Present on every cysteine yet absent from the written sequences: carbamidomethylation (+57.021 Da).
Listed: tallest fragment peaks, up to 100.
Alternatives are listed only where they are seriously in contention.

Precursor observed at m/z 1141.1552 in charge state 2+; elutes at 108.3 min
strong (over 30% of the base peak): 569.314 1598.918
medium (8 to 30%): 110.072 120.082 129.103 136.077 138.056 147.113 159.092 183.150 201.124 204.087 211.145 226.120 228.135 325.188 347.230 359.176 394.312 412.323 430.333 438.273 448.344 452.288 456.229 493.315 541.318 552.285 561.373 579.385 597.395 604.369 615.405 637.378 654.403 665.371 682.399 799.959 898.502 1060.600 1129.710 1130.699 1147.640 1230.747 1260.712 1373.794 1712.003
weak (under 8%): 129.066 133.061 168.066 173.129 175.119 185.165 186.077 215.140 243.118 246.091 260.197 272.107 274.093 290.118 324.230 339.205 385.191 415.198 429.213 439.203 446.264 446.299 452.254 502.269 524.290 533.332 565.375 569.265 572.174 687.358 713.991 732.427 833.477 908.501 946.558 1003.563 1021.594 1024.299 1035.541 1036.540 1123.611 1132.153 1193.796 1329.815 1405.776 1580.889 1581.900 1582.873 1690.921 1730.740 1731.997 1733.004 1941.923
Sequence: LPLNMLPQLISNLTQASVSLK selected as M+1 - fairly high, 90%
PTMs: none
Chemical formula: C102H178N26O30S
Intensity explained: 53%
Source protein: ATP-binding cassette sub-family C member 3 (ABCC3, O15438)
Residues: 580-600
Organism: Homo sapiens
Measured neutral mass: 2280.296 Da (M+1 peak)
Residues the ladder does not order: L1-P2, P7-Q8
Fragment assignments: 1598.918 (y15); 569.314 (b5); 456.229 (int PLNM); 654.403 (a6); 682.399 (b6); 325.188 (int PLN); 1147.640 (y11); 359.176 (int LNM); 665.371 (b6-NH3); 552.285 (b5-NH3); 541.318 (a5); 211.145 (b2); 438.273 (b4); 347.230 (y3); 183.150 (a2); 129.103 (y1-H2O); 799.959 (y15++); 147.113 (y1); 604.369 (y6); 1260.712 (y12); 452.288 (int LPQL); 1060.600 (y10); 1373.794 (y13); 1712.003 (y16); 1581.900 (y15-NH3); 324.230 (b3); 533.332 (y5); 833.477 (y8); 339.205 (int LPQ); 946.558 (y9); 1003.563 (b9-NH3); 260.197 (y2); 732.427 (y7); 446.299 (y4); 1132.153 (parent-NH3++)

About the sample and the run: Material from Homo sapiens was analysed. Experimental condition: material: bladder tissue; method: LC-MS/MS, Q Exactive HF. Proteins were digested with trypsin. Fragmentation | HCD.